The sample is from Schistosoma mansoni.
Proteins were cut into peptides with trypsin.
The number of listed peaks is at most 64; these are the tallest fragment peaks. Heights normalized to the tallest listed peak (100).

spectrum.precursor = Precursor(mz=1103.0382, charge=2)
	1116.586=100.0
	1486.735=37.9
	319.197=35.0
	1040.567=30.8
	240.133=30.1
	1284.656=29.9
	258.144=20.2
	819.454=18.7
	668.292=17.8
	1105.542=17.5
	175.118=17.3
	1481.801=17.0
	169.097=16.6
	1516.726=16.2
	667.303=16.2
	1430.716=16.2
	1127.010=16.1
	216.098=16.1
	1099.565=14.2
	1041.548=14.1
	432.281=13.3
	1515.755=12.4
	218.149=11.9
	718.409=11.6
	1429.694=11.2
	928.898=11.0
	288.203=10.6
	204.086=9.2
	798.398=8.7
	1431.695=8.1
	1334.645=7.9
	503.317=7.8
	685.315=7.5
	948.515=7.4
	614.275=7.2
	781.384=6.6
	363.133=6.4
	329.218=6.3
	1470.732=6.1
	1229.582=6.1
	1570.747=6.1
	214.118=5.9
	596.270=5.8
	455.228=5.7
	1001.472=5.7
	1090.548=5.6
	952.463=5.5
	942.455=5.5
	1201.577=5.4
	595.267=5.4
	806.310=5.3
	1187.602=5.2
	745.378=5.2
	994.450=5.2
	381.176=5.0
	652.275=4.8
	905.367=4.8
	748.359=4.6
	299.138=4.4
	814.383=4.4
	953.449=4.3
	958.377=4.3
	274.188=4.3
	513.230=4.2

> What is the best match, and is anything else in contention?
{"VSAVNTM(ox)GPSEPAETNTAITAK": 0.99}

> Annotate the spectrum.
- 169.097: b2-H2O
- 214.118: int VN
- 216.098: int NT
- 218.149: y2
- 240.133: b3-H2O
- 258.144: b3
- 319.197: y3
- 363.133: int NTM(ox)
- 432.281: y4
- 503.317: y5
- 513.230: int PAETN
- 614.275: int PAETNT
- 718.409: y7
- 819.454: y8
- 1001.472: y20-NH3²⁺
- 1099.565: y11-NH3
- 1116.586: y11
- 1486.735: y15